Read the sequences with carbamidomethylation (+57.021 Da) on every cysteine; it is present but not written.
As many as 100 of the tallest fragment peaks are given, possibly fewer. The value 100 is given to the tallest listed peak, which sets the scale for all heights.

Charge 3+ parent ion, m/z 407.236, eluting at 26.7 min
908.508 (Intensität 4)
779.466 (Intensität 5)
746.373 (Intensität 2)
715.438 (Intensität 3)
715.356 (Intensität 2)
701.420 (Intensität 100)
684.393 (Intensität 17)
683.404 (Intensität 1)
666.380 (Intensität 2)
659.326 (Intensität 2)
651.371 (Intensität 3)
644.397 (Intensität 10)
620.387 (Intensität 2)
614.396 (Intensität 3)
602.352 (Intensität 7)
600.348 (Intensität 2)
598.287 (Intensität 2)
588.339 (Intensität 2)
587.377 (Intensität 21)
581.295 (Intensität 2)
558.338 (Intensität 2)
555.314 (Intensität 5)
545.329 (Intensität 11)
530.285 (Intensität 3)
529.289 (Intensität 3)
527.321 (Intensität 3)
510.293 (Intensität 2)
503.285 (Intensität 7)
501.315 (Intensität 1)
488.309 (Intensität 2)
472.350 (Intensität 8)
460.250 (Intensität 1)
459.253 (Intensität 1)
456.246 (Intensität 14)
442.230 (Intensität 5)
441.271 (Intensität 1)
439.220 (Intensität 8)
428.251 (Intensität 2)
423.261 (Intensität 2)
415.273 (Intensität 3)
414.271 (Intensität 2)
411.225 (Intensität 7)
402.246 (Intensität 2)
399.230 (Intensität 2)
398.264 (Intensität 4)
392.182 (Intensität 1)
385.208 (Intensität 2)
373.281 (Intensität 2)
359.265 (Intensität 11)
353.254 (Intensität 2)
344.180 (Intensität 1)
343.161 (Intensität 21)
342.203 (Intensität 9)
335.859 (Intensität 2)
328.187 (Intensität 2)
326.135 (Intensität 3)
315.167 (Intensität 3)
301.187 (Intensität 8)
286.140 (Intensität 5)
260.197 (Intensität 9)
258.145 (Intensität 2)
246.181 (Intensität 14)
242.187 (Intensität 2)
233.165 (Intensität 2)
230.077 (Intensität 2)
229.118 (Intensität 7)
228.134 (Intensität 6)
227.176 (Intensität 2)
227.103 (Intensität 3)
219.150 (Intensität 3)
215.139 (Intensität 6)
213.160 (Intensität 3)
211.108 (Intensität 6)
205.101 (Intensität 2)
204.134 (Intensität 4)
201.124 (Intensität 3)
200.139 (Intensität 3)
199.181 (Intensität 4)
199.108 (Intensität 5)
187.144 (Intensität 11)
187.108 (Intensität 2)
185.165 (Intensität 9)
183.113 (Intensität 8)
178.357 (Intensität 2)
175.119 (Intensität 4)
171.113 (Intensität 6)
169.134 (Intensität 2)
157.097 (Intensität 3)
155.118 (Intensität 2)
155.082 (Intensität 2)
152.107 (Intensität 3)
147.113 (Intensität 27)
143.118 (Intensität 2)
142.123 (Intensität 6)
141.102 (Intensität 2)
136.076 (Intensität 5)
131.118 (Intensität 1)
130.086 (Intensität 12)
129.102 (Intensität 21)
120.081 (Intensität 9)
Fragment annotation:
147.11 → y1 +K
260.20 → y2 +L
373.28 → y3 +L
187.14 → y3(2+)
488.31 → y4 +D
651.37 → y5 +Y
779.47 → y6 +K
908.51 → y7 +E
503.29 → y8(2+) +P
335.86 → y8(3+)
215.14 → b2 +LT
129.10 → y1-H2O
130.09 → y1-NH3
242.19 → y2-H2O
136.08 → immonium Y
Interpretation: LTPEKYDLLK (almost certain, 99%)
Mods: none | Monoisotopic mass: 1218.6860 Da | Matched intensity: 20% | Observed mass: 1218.686 Da | Order not shown by the fragments: L1-T2

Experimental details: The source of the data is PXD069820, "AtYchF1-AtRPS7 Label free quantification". The origin of the sample is Arabidopsis thaliana. Sample conditions: material: whole seedlings; time: 11 days old. The protein sample was treated with trypsin for digestion. Acquisition details: instrument Orbitrap Fusion Lumos, fragmentation HCD.